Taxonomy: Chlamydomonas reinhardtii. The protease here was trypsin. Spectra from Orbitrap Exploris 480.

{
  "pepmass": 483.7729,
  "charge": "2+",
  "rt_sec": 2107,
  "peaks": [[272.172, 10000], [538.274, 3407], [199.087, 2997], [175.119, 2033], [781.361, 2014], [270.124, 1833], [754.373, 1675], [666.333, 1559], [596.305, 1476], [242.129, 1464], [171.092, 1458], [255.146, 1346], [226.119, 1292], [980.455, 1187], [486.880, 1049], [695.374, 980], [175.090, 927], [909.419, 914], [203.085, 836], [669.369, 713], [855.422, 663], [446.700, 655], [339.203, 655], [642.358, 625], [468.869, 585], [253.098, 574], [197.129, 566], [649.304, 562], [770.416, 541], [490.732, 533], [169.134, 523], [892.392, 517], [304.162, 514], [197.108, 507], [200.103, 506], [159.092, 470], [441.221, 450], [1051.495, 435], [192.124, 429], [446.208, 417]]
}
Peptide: VPQLAADPR, 99%
Precursor mass error: +1.9 ppm
Share of listed intensity explained: 38%
Protein match: Rieske domain-containing protein (CHLRE_03g173450v5, A0A2K3DX92)
Residues: 182-190
Taxon: Chlamydomonas reinhardtii
Stretches of unproven order: V1-P2, L4-D7
Ions assigned:
* 169.134 = a2
* 175.119 = y1
* 197.129 = b2
* 255.146 = y2-NH3
* 272.172 = y2
* 339.203 = internal PQL
* 596.305 = internal PQLAAD
* 642.358 = y6
* 695.374 = b7
* 770.416 = y7